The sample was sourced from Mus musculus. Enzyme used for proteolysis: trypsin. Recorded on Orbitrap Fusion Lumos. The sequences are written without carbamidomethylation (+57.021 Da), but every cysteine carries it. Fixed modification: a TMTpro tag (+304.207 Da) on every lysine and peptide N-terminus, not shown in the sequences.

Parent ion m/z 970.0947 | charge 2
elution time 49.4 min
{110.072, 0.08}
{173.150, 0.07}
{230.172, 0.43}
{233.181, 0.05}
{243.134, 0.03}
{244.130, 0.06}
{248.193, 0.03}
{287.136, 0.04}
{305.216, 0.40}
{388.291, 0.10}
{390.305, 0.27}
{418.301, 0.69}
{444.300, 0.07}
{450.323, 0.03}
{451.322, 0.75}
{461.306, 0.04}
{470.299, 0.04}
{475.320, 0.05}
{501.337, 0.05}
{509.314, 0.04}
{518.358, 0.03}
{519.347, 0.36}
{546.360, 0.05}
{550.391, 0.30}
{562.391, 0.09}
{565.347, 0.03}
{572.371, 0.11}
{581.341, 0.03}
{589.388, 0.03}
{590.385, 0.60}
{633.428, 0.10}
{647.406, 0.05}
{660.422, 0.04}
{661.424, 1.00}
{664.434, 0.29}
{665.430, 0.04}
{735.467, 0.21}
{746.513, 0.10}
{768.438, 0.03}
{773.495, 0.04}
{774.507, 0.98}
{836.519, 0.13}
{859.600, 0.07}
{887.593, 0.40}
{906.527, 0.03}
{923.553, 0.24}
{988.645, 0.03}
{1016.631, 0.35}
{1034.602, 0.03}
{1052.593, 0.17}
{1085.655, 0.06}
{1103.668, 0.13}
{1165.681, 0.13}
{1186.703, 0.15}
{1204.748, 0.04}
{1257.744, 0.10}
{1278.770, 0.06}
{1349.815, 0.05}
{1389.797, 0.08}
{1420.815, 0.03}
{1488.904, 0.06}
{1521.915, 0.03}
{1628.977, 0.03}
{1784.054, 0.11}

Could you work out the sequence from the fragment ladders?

The precursor is at m/z 970.0947, its charge is 2+, and its neutral mass is 1938.175 Da.

y series, read from the C-terminus, starting from water plus a proton (19.018):
y1 451.322: +432.304 = K(+304.21)
y2 550.391: +99.069 = V
y3 664.434: +114.043 = N
y4 735.467: +71.033 = A
y5 836.519: +101.052 = T
y6 923.553: +87.034 = S
y7 1052.593: +129.040 = E
y8 1165.681: +113.088 = L/I
y9 1278.770: +113.089 = L/I
Subtracting the last y ion from MH+: 660.41 = unidentified residues

b ladder, starting at 1.007 for a proton, read from the N-terminus:
b1 418.301: +417.294 = L/I with the terminal +304.21
b2 519.347: +101.046 = T
b3 590.385: +71.038 = A
b4 661.424: +71.039 = A
b5 774.507: +113.083 = L/I
b6 887.593: +113.086 = L/I
b7 1016.631: +129.038 = E
b8 1103.668: +87.037 = S
b ion 1389.797: +286.129 = unidentified residues
Last b ion to MH+ minus water: 531.37 = perhaps K(+304.21) + V (order unknown)

Peptide match LTAALLESTANVK; calc. mass 1938.165 Da. The steps do not tell L from I, so the letters chosen there are not shown by the ladders.

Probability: 99%
Peak assignments: {"b4+": 661.424, "b5+": 774.507, "y1+": 451.322, "b1+": 418.301, "b3+": 590.385, "b6+": 887.593, "cleaved tag": 305.216, "b2+": 519.347, "b7+": 1016.631, "y2+": 550.391, "y3+": 664.434, "a1+": 390.305, "y6+": 923.553, "y4+": 735.467, "y7+": 1052.593, "b9-H2O+": 1186.703, "y8+": 1165.681, "y5+": 836.519, "b8+": 1103.668, "b3-H2O+": 572.371, "a5+": 746.513, "a4+": 633.428, "b10-H2O+": 1257.744, "a3+": 562.391, "b11+": 1389.797, "a6+": 859.600, "b8-H2O+": 1085.655, "y9+": 1278.770, "int. TAA": 244.130, "y3-NH3+": 647.406, "b2-H2O+": 501.337, "int. TAN": 287.136, "a7+": 988.645, "int. LE": 243.134, "y6-NH3+": 906.527}